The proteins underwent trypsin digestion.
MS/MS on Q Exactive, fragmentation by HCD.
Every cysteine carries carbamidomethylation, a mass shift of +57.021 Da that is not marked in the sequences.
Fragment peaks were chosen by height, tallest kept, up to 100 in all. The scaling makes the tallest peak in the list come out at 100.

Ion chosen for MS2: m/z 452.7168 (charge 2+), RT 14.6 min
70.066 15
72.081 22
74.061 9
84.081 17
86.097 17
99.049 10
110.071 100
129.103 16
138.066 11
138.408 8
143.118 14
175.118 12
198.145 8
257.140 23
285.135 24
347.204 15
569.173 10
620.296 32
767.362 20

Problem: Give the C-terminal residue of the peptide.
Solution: R (arginine).

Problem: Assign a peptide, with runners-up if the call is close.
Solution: {"HFSADATR": 0.99}

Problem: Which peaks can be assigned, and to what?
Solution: immonium T (74.06); immonium H (110.07); y1+ (175.12); a2+ (257.14); b2+ (285.14); y3+ (347.20); y6+ (620.30); y7+ (767.36)

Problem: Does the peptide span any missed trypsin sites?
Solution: Missed sites: 0.

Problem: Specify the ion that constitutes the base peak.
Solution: The identity of the m/z 110.071 peak is immonium H: the immonium ion of histidine.

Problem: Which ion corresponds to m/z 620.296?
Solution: m/z 620.296: y6+, the last 6 residues (SADATR), charge 1+.